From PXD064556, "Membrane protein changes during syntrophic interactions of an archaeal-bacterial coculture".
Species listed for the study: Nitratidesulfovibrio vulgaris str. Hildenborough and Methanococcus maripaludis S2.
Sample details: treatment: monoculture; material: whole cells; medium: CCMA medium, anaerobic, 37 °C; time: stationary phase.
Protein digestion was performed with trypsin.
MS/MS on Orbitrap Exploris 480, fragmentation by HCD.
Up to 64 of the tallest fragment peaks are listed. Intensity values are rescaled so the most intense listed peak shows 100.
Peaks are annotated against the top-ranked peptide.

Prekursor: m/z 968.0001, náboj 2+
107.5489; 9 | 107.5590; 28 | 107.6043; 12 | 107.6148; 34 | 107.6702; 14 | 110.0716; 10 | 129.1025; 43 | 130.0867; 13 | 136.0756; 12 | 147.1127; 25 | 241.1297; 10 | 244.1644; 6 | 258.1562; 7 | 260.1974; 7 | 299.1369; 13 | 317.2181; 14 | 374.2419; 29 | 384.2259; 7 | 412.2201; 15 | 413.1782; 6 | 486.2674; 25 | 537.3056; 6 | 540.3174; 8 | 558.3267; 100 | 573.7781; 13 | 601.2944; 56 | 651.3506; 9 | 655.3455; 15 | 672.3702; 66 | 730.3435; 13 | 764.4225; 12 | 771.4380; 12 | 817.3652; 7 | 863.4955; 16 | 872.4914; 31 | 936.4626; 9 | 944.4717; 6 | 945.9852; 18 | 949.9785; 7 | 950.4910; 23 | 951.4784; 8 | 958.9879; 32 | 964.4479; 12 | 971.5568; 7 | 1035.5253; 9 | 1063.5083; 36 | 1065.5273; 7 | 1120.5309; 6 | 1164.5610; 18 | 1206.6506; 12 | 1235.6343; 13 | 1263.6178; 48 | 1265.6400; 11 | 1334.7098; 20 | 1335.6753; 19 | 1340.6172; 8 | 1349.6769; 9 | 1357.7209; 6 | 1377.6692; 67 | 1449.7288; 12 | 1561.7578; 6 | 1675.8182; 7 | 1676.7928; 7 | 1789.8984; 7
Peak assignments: 129.1025 -> y1-18, 130.0867 -> y1-17, 147.1127 -> y1, 241.1297 -> b2-17, 258.1562 -> b2, 260.1974 -> y2, 299.1369 -> internal NPS, 317.2181 -> y3, 374.2419 -> y4, 412.2201 -> internal TVNP, 486.2674 -> b4, 540.3174 -> y6-18, 558.3267 -> y6, 573.7781 -> b10-18^2, 601.2944 -> b5, 655.3455 -> y7-17, 672.3702 -> y7, 730.3435 -> b6, 771.4380 -> y8, 817.3652 -> b7, 872.4914 -> y9, 958.9879 -> p-18^2, 964.4479 -> b8, 971.5568 -> y10, 1063.5083 -> b9, 1164.5610 -> b10, 1235.6343 -> a11, 1263.6178 -> b11, 1334.7098 -> y13, 1349.6769 -> a12, 1377.6692 -> b12, 1449.7288 -> y14, 1561.7578 -> b14, 1675.8182 -> b16
Possible sequences:
1. TRIDDESFVTVNPSGGLK [0.99]
PTMs: none
Calculated mass: 1933.9745 Da
Mass error: +5.7 ppm
Explained intensity: 70%
Bonds covered: 14 of 17
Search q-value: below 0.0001
Protein: Acetyl-CoA C-acetyltransferase (MMP1212, Q6LXY2)
Residues: 315-332
Species: Methanococcus maripaludis
Residues the ladder does not order: T1-R2, I3-D4, P13-S14